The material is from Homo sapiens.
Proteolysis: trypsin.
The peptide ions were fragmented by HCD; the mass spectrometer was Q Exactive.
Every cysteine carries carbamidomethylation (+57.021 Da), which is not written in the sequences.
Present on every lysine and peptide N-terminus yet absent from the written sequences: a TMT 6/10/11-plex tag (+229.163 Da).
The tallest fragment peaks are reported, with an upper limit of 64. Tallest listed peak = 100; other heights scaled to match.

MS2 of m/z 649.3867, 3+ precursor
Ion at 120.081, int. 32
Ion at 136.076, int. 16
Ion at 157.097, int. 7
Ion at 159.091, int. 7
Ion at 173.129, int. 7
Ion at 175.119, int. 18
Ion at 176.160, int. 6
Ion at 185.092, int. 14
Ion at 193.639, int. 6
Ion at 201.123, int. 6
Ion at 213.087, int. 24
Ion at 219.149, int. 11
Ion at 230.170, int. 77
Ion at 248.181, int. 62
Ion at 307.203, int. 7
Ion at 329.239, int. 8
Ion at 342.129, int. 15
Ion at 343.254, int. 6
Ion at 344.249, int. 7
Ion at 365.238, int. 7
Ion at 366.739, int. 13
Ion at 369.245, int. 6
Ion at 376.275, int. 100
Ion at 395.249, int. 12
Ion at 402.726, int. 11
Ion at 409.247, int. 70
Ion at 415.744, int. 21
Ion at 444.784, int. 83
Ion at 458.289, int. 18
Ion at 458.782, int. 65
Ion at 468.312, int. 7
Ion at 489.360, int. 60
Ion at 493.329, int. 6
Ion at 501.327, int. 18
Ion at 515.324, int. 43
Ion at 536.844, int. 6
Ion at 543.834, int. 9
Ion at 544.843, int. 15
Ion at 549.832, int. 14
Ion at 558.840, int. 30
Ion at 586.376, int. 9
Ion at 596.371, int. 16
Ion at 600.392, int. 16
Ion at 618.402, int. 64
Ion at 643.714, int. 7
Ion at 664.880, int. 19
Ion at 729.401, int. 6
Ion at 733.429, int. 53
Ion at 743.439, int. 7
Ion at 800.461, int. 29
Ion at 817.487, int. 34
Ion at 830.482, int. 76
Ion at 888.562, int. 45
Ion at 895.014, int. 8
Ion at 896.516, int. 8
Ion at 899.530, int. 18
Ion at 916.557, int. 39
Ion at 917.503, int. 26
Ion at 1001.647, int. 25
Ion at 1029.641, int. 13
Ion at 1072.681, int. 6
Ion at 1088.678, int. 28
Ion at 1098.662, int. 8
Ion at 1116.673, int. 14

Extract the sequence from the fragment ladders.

The precursor has m/z 649.3867 and charge 3+, which gives a neutral mass of 1945.138 Da.

y series, C-terminal residue first, counted from water plus a proton (19.018):
y1 376.275: +357.257 = K(+229.16)
y2 489.360: +113.085 = L/I
y3 618.402: +129.042 = E
y4 733.429: +115.027 = D
y5 830.482: +97.053 = P
Final y -> MH+: 1115.66 = residues not identified by this step

Series: b; read from: N-terminus; start: a proton (1.007):
b 817.487: +816.480 = residues not identified by this step
b 916.557: +99.070 = V
b 1029.641: +113.084 = L/I
b 1116.673: +87.032 = S

Together the steps give <816.480>VLSPDELK, with each open stretch written as its mass. L = Leu or Ile.

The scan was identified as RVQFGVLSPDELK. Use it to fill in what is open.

816.480: [TMT6plex]-RVQFG, 816.481 by calculation
Peptide mass: 1945.140 Da (calculated).

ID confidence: 99%
Peak labels: y1 = 376.275, whole tag = 230.170, y5 = 830.482, b5++ = 409.247, b6++ = 458.782, y3 = 618.402, y2 = 489.360, y4 = 733.429, a6 = 888.562, b7++ = 515.324, b6 = 916.557, b5 = 817.487, imm. F = 120.081, b8++ = 558.840, b5-NH3 = 800.461, a8 = 1088.678, a7 = 1001.647, internal PD = 213.087, y5++ = 415.744, b10++ = 664.880, b6-NH3 = 899.530, b3-NH3 = 596.371, y3-H2O = 600.392, internal PDE = 342.129, b8-H2O++ = 549.832, internal SP = 185.092, b8 = 1116.673, b7 = 1029.641, b8-H2O = 1098.662, internal LS-CO = 173.129, p-NH3+++ = 643.714, b2-NH3 = 468.312, internal GV = 157.097, b4-NH3 = 743.439, b3++ = 307.203, b11++ = 729.401, b1++ = 193.639, internal LS = 201.123